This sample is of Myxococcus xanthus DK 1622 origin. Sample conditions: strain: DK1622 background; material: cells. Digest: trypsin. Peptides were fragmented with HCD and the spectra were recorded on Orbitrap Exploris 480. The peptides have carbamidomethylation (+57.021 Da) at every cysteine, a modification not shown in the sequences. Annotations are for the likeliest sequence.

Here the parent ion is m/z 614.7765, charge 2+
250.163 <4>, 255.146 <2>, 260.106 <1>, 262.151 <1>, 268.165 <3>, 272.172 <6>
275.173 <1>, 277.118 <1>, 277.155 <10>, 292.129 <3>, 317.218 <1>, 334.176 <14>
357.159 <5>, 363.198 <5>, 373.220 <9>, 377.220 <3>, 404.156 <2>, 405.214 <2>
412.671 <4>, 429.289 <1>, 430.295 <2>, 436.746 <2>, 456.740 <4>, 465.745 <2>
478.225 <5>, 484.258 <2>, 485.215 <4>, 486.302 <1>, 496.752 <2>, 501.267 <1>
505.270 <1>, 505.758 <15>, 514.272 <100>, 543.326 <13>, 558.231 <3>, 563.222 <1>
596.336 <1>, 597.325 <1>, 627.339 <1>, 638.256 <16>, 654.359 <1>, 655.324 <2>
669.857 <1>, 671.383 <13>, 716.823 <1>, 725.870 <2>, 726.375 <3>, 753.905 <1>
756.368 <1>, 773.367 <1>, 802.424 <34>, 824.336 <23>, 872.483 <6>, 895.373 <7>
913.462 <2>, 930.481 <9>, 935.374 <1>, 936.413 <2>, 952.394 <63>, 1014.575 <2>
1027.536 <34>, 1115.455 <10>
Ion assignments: 262.151 y2 +SR | 363.198 y3 +T | 478.225 y4 +D | 638.256 y5 +C | 824.336 y6 +W | 412.671 y6^2 | 895.373 y7 +A | 952.394 y8 +G | 1115.455 y9 +Y | 558.231 y9^2 | 277.155 b2 +LY | 334.176 b3 +G | 405.214 b4 +A | 404.156 y6-NH3^2 | 935.374 y8-NH3 | 377.220 a4 | 292.129 int YGA
Top hit: LYGAWCDTSR
Match confidence: 99%
Modifications: only the fixed ones | Formula: C53H77N15O17S | Intensity explained: 36% | Bonds covered: 8 of 9 | From protein: Uncharacterized protein (MXAN_0816, Q1DE44) | Residues: 405-414 | Precursor neutral mass: 1227.538 Da | Order not fixed by the main ion series: S9-R10
Likely interfering peptide: TVPQMQGITPR/2 at m/z 614.33, with 272.172 y2 | 373.220 y3 | 486.302 y4 | 543.326 y5 | 671.383 y6 | 802.424 y7 | 930.481 y8 | 1027.536 y9